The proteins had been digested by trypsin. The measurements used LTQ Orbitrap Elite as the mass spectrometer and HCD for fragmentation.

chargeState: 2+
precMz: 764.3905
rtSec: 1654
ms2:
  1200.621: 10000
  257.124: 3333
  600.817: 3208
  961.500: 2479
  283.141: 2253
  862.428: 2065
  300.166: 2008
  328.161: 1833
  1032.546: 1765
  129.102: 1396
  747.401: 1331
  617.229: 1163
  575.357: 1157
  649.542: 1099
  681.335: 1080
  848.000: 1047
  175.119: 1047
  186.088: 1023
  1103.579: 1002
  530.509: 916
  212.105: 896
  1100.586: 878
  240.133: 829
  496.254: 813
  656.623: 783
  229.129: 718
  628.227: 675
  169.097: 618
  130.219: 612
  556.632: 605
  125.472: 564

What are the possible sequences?
1. GGAAAPAAVDGDLSTVR (99%)

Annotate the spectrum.
169.097 [int(AP)], 175.119 [y1], 186.088 [b3], 229.129 [a4], 257.124 [b4], 300.166 [a5], 328.161 [b5], 496.254 [b7], 575.357 [y5], 600.817 [y12^2], 747.401 [y7], 862.428 [y8], 961.500 [y9], 1032.546 [y10], 1103.579 [y11], 1200.621 [y12]

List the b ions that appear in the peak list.
b3, b4, b5 and b7.

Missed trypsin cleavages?
Missed cleavages: none.

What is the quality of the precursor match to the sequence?
The mass error is -1.6 ppm, as the calculated m/z is 764.3917.